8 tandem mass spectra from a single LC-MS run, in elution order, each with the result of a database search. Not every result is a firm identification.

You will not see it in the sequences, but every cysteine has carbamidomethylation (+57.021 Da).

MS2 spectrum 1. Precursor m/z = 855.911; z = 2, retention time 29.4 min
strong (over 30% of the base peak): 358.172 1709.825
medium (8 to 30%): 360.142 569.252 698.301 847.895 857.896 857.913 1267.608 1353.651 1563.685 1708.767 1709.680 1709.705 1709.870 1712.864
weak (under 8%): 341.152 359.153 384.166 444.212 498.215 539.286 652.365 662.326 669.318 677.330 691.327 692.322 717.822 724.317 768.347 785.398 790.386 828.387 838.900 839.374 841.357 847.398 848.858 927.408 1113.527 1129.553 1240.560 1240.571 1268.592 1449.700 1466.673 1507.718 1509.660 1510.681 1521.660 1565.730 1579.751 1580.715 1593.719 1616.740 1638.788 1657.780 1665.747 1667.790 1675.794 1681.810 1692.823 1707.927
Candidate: SLENPGGQEM[+15.9949]ITQYK (0.90)
Marked peaks: b4 444.212 | y4 539.286 | y5 652.365 | y12(2+) 691.327 | precursor-NH3(2+) 847.398 | y9 1113.527 | y11 1267.608 | y13 1510.681

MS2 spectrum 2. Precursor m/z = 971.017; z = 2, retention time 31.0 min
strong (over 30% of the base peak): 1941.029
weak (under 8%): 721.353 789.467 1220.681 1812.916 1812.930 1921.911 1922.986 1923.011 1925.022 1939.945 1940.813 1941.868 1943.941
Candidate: AYKDKDGQVFLFRPEK (0.60); else other (0.40)
Marked peaks: b6 721.353 | y6 789.467 | y10 1220.681 | precursor 1941.029

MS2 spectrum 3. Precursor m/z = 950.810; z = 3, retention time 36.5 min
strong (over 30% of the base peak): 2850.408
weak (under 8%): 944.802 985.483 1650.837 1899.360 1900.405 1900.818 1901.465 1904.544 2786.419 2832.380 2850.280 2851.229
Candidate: VASNVM[+15.9949]VDRPDGGFYLKPEIGYHNR (0.60); else other (0.40)
Marked peaks: precursor-H2O(3+) 944.802 | y8 985.483 | y14 1650.837 | precursor 2850.408

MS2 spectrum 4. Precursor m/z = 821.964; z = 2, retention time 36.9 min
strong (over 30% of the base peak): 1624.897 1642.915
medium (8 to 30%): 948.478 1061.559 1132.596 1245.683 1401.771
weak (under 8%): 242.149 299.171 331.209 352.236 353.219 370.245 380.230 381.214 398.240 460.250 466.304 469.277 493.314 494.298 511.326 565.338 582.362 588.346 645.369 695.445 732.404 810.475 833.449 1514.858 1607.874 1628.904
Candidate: QIGVIALDTSGKEVGR (0.99)
Marked peaks: b2 242.149 | b3 299.171 | y3 331.209 | a4 370.245 | b4-H2O 380.230 | b4-NH3 381.214 | b4 398.240 | y4 460.250 | b5-H2O 493.314 | b5-NH3 494.298 | b5 511.326 | b6-NH3 565.338 | b6 582.362 | y5 588.346 | y6 645.369 | b7 695.445 | y7 732.404 | b8 810.475 | y8 833.449 | y9 948.478 | y10 1061.559 | y11 1132.596 | y12 1245.683 | y14 1401.771 | y15 1514.858 | precursor 1642.915

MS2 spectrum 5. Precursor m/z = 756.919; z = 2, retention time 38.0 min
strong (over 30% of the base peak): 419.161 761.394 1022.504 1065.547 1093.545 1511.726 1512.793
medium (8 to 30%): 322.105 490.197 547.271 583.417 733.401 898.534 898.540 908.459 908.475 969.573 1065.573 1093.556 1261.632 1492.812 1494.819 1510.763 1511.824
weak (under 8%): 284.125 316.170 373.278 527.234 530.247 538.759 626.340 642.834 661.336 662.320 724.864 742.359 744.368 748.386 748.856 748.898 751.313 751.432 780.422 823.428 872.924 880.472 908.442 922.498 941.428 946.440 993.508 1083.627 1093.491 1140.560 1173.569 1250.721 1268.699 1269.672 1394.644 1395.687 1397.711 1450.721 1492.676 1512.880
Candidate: LMANNASNNPILLK (0.90)
Marked peaks: b3 316.170 | y3 373.278 | b5-NH3 527.234 | y5 583.417 | y12-NH3(2+) 626.340 | precursor-NH3(2+) 748.386 | y8 898.534 | y9 969.573 | y10 1083.627 | b11 1140.560 | y12 1268.699

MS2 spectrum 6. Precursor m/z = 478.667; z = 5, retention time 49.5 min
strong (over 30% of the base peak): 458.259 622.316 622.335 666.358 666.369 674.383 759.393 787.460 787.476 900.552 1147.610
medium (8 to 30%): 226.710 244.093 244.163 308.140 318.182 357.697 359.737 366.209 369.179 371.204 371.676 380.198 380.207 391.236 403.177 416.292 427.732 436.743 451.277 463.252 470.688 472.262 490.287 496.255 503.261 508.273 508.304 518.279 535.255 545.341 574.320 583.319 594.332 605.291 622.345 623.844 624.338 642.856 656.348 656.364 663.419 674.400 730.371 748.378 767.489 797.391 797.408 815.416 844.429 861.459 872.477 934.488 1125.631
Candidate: KGEGIHHLAFGVENILEEIKR (0.99)
Marked peaks: int. GEG 244.093 | b7(2+) 380.198 | y3 416.292 | b8-H2O(2+) 427.732 | b8(2+) 436.743 | b9-H2O(2+) 463.252 | b9(2+) 472.262 | y4 545.341 | b6 622.335 | b12(2+) 623.844 | y5-H2O 656.364 | y5 674.383 | b7 759.393 | y6 787.460 | b8 872.477 | y7 900.552 | y9-H2O 1125.631 | b11 1147.610

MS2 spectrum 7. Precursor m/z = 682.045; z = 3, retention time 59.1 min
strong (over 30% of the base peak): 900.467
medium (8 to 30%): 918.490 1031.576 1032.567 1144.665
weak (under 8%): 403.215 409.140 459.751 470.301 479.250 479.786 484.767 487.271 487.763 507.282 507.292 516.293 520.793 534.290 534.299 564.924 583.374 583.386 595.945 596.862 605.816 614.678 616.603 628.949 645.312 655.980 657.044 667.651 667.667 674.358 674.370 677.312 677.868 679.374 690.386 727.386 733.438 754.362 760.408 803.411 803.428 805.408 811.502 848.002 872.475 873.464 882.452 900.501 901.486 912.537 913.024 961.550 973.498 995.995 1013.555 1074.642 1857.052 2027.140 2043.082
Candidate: GYLDIKDLIIPEGEELVK (0.90)
Marked peaks: b7(2+) 403.215 | b8(2+) 459.751 | y4-H2O 470.301 | y9(2+) 507.282 | b9-H2O(2+) 507.292 | b9(2+) 516.293 | y6 674.370 | y12(2+) 677.868 | b6 690.386 | y7 803.411 | b7 805.408 | y8-H2O 882.452 | y8 900.467 | y16(2+) 912.537 | b8 918.490 | y9 1013.555 | b9 1031.576 | b10 1144.665

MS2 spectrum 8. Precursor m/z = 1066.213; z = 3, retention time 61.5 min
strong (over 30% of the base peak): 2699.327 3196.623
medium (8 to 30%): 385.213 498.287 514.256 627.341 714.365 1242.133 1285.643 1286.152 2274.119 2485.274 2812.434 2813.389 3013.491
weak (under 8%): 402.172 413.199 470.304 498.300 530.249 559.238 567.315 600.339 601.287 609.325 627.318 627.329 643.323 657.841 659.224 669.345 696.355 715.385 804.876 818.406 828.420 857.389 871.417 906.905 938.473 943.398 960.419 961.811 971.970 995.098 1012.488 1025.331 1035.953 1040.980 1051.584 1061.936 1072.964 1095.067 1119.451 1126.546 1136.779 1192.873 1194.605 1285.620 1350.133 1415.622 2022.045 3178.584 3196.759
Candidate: LAEALESPISDVDGMVIAAHSDTGM[+15.9949]LPLLSK (0.55); else other (0.45)
Marked peaks: b4 385.213 | b5 498.287 | b6-H2O 609.325 | b6 627.341 | y12(2+) 657.841 | b7-H2O 696.355 | b7 714.365 | b11 1126.546 | y24(2+) 1242.133 | y25(2+) 1285.643 | y25(2+) 13C 1286.152 | y26 2699.327 | y27 2812.434 | precursor 3196.623

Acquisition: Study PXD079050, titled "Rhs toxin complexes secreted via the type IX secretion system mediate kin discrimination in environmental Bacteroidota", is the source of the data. Biological source: Chryseobacterium nematophagum. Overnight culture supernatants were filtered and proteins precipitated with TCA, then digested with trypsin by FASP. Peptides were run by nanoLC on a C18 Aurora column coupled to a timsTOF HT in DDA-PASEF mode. The proteins underwent trypsin digestion. Instrument used: timsTOF HT.